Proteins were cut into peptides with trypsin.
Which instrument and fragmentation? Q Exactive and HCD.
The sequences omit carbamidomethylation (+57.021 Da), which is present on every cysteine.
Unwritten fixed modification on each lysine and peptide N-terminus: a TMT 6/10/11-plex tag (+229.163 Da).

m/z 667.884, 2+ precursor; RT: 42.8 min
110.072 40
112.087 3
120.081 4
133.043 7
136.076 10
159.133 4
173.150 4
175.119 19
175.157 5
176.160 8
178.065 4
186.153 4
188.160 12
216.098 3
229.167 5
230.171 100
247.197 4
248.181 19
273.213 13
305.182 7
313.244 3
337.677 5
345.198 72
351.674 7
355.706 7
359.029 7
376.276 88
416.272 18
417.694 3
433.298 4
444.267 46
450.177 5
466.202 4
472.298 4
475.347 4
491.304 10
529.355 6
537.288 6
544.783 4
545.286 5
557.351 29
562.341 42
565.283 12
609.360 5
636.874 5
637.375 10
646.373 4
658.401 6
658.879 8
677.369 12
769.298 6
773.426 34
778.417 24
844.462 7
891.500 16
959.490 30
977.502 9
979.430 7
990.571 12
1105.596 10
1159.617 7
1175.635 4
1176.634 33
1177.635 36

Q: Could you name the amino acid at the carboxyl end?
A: Lysine, K.

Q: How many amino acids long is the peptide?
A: Peptide length = 8 residues.

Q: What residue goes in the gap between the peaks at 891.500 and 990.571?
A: A difference of 99.071 is observed; it matches valine (V), residue mass 99.068.

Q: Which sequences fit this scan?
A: DVLTDADK [99%]

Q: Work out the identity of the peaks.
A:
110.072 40 none
112.087 3 none
120.081 4 none
133.043 7 none
136.076 10 none
159.133 4 none
173.150 4 none
175.119 19 none
175.157 5 none
176.160 8 none
178.065 4 none
186.153 4 none
188.160 12 none
216.098 3 none
229.167 5 none
230.171 100 tag ion
247.197 4 none
248.181 19 none
273.213 13 none
305.182 7 none
313.244 3 none
337.677 5 none
345.198 72 b1
351.674 7 none
355.706 7 none
359.029 7 none
376.276 88 y1
416.272 18 a2
417.694 3 none
433.298 4 none
444.267 46 b2
450.177 5 none
466.202 4 none
472.298 4 none
475.347 4 none
491.304 10 y2
529.355 6 a3
537.288 6 none
544.783 4 none
545.286 5 none
557.351 29 b3
562.341 42 y3
565.283 12 none
609.360 5 none
636.874 5 none
637.375 10 none
646.373 4 none
658.401 6 b4
658.879 8 parent-H2O++
677.369 12 y4
769.298 6 none
773.426 34 b5
778.417 24 y5
844.462 7 b6
891.500 16 y6
959.490 30 b7
977.502 9 none
979.430 7 none
990.571 12 y7
1105.596 10 none
1159.617 7 none
1175.635 4 none
1176.634 33 none
1177.635 36 none

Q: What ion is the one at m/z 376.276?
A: At m/z 376.276: y1, corresponding to the last residue (K), charge 1+.

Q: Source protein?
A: Cytochrome c oxidase subunit 4 (COX4I2, A0A669DS93), residues 59 to 66.

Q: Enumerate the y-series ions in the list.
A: y1, y2, y3, y4, y5, y6 and y7.